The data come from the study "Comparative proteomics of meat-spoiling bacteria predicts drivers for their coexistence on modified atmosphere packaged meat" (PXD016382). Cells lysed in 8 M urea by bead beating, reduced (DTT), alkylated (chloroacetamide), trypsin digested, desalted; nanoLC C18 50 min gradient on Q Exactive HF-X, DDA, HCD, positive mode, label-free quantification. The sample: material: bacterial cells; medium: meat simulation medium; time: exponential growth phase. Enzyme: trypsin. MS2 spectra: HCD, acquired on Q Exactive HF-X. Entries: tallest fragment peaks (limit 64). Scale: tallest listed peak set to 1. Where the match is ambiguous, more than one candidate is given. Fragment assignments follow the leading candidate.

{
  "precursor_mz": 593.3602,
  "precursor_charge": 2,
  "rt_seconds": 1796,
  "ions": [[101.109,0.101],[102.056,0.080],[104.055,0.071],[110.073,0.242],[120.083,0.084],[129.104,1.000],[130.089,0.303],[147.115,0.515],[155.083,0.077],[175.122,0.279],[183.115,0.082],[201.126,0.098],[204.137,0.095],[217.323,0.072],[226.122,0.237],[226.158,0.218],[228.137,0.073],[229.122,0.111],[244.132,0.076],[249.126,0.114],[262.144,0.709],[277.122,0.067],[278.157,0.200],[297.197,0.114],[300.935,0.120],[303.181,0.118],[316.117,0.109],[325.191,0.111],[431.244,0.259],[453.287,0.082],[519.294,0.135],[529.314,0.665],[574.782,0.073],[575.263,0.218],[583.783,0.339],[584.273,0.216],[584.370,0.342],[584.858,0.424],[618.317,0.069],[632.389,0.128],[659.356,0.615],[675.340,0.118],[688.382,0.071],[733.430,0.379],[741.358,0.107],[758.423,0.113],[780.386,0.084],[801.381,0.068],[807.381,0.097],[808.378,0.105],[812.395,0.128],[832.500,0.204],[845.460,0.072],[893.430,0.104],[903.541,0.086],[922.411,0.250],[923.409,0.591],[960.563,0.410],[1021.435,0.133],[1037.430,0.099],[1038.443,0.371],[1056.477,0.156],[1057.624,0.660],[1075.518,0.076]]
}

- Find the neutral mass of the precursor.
  The calculation (m/z − 1.00728) × 2 returns 1184.706 Da.

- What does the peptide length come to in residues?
  It has 12 residues.

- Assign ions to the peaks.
  101.11: a1; 175.12: y1; 226.16: b2; 453.29: b5; 519.29: y5; 529.31: y11^2+; 632.39: y6; 733.43: y7; 832.50: y8; 903.54: y9; 960.56: y10; 1057.62: y11

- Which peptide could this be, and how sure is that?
  * KPGAVTITTAAR (0.99)

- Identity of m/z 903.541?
  What appears at m/z 903.541 is y9, namely the last 9 residues (AVTITTAAR), charge 1+.

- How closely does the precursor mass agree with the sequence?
  The error is +15.3 ppm, given a calculated m/z of 593.3511.

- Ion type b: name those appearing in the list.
  b2 and b5.

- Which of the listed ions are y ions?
  y1, y5, y6, y7, y8, y9, y10 and y11.